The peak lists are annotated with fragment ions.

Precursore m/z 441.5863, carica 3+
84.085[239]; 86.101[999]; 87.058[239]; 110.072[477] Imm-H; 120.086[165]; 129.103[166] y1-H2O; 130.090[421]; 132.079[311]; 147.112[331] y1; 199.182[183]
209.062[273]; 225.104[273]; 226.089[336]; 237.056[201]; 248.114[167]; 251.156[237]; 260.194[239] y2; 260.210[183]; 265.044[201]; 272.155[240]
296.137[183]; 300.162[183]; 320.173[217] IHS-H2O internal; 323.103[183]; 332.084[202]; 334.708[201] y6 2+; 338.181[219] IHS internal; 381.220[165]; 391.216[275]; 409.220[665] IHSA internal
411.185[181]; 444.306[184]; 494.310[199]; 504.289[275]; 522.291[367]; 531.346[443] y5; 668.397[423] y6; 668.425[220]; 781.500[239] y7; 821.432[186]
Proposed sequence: NQDAIIHSAIIK (probable)
PTMs: none
Molecular formula: C58H99N17O18
Calculated mass: 1321.7354 Da
Precursor mass error: +1.3 ppm
Cleavages seen: 5 of 11
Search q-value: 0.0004
Precursor neutral mass: 1321.737 Da

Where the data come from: The sample: organism: Helicobacter pylori. Proteolysis was carried out with trypsin.